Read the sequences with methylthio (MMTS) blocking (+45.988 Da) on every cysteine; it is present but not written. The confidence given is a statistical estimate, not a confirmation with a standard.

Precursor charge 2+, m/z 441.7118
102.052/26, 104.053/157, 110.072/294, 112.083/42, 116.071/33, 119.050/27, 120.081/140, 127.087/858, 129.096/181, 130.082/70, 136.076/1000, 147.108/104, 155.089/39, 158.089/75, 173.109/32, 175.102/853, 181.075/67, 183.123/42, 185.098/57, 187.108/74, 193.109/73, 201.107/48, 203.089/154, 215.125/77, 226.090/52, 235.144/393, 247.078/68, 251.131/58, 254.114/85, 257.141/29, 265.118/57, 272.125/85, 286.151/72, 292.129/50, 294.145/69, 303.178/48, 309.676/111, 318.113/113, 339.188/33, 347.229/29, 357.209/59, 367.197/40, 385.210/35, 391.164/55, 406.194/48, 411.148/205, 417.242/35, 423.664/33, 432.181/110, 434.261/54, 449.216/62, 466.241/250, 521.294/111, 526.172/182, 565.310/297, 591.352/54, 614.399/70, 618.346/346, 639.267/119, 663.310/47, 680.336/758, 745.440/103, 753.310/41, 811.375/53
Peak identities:
y2 +QR	303.178
y3 +Y	466.241
y4 +V	565.310
y5 +D	680.336
y6 +M	811.375
y6(2+)	406.194
b3 +AMD	318.113
y2-NH3	286.151
y3-NH3	449.216
y5-NH3	663.310
immonium M	104.053
immonium Y	136.076
First choice: AMDVYQR (99%)
Calculated mass: 881.4065 Da
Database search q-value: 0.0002
Taxon: Gallus gallus
Order taken from the database: Q6-R7
Likely also present: VYPSSISK, charge 2, m/z 440.74; its peaks: y3 347.229, y4 434.261, y5 521.294, y6 618.346

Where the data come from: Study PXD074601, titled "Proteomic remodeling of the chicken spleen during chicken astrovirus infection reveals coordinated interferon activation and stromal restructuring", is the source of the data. Species of origin: Gallus gallus. Sample details: strain: specific-pathogen-free White Leghorn; material: spleen; time: 4 days post-infection. Cleavage enzyme: trypsin. The mass spectrometer was Q Exactive.